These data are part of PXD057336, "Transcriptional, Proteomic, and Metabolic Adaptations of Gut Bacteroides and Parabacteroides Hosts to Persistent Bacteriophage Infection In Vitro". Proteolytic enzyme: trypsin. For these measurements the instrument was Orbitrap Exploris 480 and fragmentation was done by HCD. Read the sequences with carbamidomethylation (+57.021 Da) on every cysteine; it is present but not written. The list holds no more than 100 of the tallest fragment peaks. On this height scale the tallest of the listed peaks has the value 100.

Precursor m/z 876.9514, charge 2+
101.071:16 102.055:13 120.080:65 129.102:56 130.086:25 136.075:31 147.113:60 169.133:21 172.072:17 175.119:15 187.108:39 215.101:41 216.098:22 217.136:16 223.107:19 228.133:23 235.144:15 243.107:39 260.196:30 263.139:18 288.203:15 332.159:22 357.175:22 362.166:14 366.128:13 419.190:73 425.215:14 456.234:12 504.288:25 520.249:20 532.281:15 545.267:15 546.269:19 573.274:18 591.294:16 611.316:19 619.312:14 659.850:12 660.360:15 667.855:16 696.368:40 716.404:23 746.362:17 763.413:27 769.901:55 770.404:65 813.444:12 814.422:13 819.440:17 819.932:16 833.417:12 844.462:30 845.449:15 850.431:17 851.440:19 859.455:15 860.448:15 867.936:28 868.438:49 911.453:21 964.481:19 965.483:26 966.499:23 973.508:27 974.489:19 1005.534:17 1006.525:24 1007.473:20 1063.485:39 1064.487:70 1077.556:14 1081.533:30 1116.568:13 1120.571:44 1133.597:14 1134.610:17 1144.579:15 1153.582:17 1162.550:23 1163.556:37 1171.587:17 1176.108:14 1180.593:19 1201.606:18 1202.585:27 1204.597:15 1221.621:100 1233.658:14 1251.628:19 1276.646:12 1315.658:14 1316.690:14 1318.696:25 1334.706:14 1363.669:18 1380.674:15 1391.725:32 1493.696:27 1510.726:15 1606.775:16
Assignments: 101.071 is Q immonium, 102.055 is E immonium, 120.080 is F immonium, 129.102 is y1-18, 130.086 is y1-17, 147.113 is y1, 187.108 is a2, 215.101 is b2, 260.196 is y2, 357.175 is int(NEI), 362.166 is b3, 419.190 is b4, 456.234 is int(QGRN), 532.281 is b5, 611.316 is y10(2+), 667.855 is y11(2+), 696.368 is y12(2+), 716.404 is y6, 769.901 is y13(2+), 770.404 is y13(2+) M+1, 819.440 is y14(2+), 844.462 is y7, 867.936 is precursor-18(2+), 868.438 is precursor-17(2+), 973.508 is y8, 1120.571 is y9, 1204.597 is y10-17, 1221.621 is y10, 1316.690 is y11-18, 1334.706 is y11, 1391.725 is y12, 1493.696 is b13, 1606.775 is b14
Hits:
* DVFGITFEQGRNEIK, probability 0.99
Modified residues: none | Formula: C78H121N21O25 | Calculated mass: 1751.8842 Da | Bonds covered: 11 of 14 | Order not shown by the fragments: G10-E13